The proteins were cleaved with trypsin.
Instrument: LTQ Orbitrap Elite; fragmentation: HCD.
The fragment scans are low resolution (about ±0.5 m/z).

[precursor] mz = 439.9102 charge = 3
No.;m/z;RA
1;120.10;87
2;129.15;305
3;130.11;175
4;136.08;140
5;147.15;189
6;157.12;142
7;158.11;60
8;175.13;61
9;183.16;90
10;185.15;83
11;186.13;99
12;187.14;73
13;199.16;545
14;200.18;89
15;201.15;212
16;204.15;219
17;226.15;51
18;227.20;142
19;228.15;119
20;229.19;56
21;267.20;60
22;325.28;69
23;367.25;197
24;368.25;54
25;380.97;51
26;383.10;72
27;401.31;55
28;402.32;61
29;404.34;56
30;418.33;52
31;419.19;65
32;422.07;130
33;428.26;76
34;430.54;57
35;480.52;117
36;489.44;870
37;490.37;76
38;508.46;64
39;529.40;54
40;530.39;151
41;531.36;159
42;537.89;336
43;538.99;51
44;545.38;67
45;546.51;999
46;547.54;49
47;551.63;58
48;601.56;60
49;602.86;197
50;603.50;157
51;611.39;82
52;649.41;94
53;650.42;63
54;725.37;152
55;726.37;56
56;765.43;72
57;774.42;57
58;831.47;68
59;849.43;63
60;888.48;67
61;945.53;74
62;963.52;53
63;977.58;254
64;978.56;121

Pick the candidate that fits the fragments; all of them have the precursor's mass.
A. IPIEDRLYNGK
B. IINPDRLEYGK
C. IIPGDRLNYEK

IINPDRLEYGK, choice B.

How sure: near certain
Peak labels:
y1-H2O 129.15
Y immonium 136.08
y1 147.15
y2-H2O 186.13
a2 199.16
y2 204.15
b2 227.20
y3 367.25
y3+i 368.25
y8-H2O^2 480.52
y8^2 489.44
y9^2 546.51
y10^2 602.86
y6 765.43
y8 977.58
y8+i 978.56